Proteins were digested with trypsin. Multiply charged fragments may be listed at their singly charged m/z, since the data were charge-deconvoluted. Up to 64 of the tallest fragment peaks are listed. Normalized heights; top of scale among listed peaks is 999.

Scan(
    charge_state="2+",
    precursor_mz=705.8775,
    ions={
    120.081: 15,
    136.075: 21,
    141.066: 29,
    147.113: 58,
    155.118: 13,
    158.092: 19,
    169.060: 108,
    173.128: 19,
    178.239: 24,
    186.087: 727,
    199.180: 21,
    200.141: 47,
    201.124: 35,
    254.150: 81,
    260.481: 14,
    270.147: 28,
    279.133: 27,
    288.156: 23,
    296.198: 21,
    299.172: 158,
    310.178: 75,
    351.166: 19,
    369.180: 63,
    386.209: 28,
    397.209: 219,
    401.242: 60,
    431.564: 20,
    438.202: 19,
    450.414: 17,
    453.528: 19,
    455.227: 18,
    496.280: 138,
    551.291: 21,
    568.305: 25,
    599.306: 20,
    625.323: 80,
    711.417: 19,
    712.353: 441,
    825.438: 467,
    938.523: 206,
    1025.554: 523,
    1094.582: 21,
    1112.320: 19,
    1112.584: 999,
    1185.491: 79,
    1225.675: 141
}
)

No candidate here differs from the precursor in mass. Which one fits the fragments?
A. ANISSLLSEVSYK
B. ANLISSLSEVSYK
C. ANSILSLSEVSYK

The answer is A, ANISSLLSEVSYK. Counting the matched b and y ions gives 14 for A, 11 for B and 11 for C.

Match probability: 0.99
Peak annotations:
147.113  y1
310.178  y2
397.209  y3
496.280  y4
625.323  y5
712.353  y6
825.438  y7
938.523  y8
1025.554  y9
1112.584  y10
1225.675  y11
186.087  b2
299.172  b3
386.209  b4
1094.582  y10-18
169.060  b2-17
369.180  b4-17
455.227  b5-18
568.305  b6-18
158.092  a2
173.128  int(IS-28)
201.124  int(IS)
270.147  int(ISS-18)
288.156  int(ISS)
401.242  int(ISSL)
136.075  imm. Y